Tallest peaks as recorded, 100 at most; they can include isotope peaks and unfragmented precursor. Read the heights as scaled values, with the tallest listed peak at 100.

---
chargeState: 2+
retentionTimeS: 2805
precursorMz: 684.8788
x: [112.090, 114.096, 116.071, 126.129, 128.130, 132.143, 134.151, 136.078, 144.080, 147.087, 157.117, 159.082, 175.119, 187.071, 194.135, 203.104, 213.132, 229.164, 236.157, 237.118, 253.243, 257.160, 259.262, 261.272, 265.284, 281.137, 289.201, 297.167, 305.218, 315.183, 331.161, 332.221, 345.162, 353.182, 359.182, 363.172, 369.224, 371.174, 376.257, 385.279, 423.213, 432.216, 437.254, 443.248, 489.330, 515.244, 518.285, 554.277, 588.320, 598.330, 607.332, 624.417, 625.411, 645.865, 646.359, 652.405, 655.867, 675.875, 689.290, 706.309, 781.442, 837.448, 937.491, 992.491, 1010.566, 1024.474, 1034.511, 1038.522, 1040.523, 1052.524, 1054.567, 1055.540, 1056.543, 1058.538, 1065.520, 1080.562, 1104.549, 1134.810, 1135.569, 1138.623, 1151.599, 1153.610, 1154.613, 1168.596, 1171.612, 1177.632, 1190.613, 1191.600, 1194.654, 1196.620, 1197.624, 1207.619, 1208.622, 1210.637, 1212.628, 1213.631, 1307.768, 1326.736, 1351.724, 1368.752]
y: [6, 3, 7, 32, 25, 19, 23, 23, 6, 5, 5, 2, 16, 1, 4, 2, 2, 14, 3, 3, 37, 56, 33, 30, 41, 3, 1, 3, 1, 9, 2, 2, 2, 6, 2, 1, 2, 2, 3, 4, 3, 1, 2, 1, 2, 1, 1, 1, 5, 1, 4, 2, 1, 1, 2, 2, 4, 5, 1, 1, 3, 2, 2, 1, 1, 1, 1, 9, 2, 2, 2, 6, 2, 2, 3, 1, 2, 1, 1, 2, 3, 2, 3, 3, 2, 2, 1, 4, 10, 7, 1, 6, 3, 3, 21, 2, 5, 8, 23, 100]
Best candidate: [TMTpro]-ALYEAGERR
Confidence: 0.90
Not ruled out: nothing close
Calculated mass: 1367.7482 Da
Precursor mass error: -3.8 ppm
Bonds covered: 6 of 8
Measured neutral mass: 1367.743 Da
Order taken from the database: A5-E7
Matched peaks:
* 1368.752 = parent
* 126.129 = tag reporter
* 128.130 = tag reporter
* 134.151 = tag reporter
* 136.078 = immonium Y
* 132.143 = tag reporter
* 175.119 = y1
* 1194.654 = b8
* 1038.522 = b7
* 588.320 = y5
* 675.875 = parent-H2O++
* 376.257 = b1
* 781.442 = b4
* 489.330 = b2
* 1177.632 = b8-NH3
* 359.182 = y6++
* 652.405 = b3

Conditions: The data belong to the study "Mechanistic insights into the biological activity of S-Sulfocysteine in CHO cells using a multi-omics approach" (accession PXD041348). The sample under study is from Cricetulus griseus. Enzyme used for proteolysis: trypsin. The experiment used timsTOF Pro as its mass spectrometer.